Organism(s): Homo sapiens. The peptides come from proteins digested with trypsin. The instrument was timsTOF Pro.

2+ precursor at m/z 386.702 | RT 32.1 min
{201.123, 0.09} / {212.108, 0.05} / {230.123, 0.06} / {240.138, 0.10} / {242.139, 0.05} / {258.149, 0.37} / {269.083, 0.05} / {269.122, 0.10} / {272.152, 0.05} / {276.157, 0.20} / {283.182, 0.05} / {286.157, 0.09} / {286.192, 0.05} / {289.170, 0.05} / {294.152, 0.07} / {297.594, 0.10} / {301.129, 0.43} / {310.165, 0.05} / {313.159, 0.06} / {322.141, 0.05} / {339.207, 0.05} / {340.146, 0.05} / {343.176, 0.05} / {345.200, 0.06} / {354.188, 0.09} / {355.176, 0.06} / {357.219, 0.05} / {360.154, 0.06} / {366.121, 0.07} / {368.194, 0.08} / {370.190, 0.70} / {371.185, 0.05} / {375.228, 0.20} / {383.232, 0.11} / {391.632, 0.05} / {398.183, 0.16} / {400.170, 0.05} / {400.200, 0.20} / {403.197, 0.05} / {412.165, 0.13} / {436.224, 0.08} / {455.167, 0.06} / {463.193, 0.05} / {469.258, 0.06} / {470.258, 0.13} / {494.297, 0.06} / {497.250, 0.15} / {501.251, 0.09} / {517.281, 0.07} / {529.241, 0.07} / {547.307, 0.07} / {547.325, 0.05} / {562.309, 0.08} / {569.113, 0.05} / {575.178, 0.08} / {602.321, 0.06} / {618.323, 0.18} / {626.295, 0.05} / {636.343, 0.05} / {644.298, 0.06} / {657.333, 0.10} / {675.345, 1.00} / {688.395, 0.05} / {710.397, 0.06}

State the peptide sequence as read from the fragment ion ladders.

For precursor m/z 386.702 and charge 2+: neutral mass 771.389 Da.

From a start of water plus a proton (19.018), the y ions read from the C-terminal end:
y2 276.157: +257.139 = possibly E + K, or R + T (order not shown)
y3 375.228: +99.071 = V
y5 618.323: +243.095 = possibly D + Q, or E + N, or G + W (order not shown)
y6 675.345: +57.022 = G
Interval from the last y ion to the full peptide (MH+): 97.05 = P

In the b series, reading runs from the N-terminus and begins at a proton (1.007):
b? 398.183: +397.176 = an unassigned stretch
b? 497.250: +99.067 = V
b? 626.295: +129.045 = E
From the last b ion up to MH+ less water: 128.09 = K

The steps fix PG[243.095 Da]VEK, where a mass stands for residues that they leave open.

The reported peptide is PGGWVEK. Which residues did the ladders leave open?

243.095 = GW (calculated 243.101)
Whole peptide: calculated 771.392 Da, measured 771.389.

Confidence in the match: 98%
Interpreted peaks: y6 675.345, a4 370.190, internal GGW 301.129, y2-18 258.149, y3 375.228, y2 276.157, internal GGWV 400.200, y5 618.323, b4 398.183, b5 497.250, y6-18 657.333, a5 469.258, b6 626.295, y3-18 357.219, y4-18^2 272.152, internal GWV 343.176